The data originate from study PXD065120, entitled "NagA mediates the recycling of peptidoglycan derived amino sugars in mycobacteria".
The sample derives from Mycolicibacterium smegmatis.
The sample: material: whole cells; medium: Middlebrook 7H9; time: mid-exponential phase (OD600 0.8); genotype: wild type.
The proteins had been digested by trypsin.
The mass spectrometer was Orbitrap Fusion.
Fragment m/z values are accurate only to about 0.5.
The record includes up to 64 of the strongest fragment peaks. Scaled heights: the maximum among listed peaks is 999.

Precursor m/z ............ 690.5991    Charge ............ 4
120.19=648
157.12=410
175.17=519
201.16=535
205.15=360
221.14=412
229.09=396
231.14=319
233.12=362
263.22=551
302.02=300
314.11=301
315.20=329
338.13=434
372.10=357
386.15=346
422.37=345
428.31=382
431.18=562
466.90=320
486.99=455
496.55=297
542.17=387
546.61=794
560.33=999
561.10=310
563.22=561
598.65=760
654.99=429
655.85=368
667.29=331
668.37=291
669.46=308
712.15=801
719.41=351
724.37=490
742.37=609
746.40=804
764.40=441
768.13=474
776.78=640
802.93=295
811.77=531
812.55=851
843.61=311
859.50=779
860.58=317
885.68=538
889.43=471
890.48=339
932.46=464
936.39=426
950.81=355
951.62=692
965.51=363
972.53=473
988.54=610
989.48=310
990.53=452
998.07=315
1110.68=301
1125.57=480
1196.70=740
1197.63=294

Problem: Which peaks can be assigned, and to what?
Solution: 120.19 (F immonium), 157.12 (y1-H2O), 175.17 (y1), 386.15 (b3), 431.18 (y4), 560.33 (y5), 669.46 (b12^2), 712.15 (y13^2), 724.37 (b7-H2O), 742.37 (b7), 746.40 (y7), 776.78 (y14^2), 802.93 (y15-H2O^2), 859.50 (y8), 860.58 (y8 M+1), 885.68 (y16^2), 889.43 (b8), 890.48 (b8 M+1), 988.54 (y9), 989.48 (y9 M+1), 990.53 (b9), 1125.57 (y10), 1196.70 (y11), 1197.63 (y11 M+1)

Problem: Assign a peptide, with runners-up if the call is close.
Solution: NDRPTGTFTFAELLAHELSVEQAGR (0.99)

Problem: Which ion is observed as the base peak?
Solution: Peak at m/z 560.33, assigned y5: the last 5 residues (EQAGR), charge 1+.

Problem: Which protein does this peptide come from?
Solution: MurNAc-LAA domain-containing protein (MSMEI_6744, I7FPF9), residues 380 to 404 (shared; other genes: 1).